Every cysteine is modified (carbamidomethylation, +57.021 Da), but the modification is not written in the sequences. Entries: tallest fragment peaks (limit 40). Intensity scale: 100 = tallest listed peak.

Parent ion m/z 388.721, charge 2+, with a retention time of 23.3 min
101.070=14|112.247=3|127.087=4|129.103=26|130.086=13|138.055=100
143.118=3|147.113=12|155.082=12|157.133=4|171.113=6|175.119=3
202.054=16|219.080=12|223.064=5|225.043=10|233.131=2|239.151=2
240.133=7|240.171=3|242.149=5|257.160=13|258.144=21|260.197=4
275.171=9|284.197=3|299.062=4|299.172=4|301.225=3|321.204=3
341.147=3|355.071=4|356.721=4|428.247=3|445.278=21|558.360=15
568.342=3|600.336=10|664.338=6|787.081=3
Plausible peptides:
1. AM[Oxidation]IGLQK (confidence 98%)
Chemical formula: C33H61N9O10S; Calculated monoisotopic mass: 775.4262 Da; Share of listed intensity explained: 45%; Backbone bonds with an ion: 4 of 6
Annotation:
ion	m/z
immonium Q	101.070
y1-H2O	129.103
y1-NH3	130.086
y1	147.113
b2-CH4SO	155.082
b2	219.080
y2-H2O	257.160
y2-NH3	258.144
y2	275.171
int(IGL)	284.197
int(GLQ)	299.172
precursor-CH4SO 2+	356.721
y4-NH3	428.247
y4	445.278
y5	558.360

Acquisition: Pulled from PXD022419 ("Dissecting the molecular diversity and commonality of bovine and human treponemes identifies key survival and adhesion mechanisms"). Sample conditions: organism: Treponema pedis; material: cell pellet. enzyme=trypsin. The spectra were recorded on Q Exactive.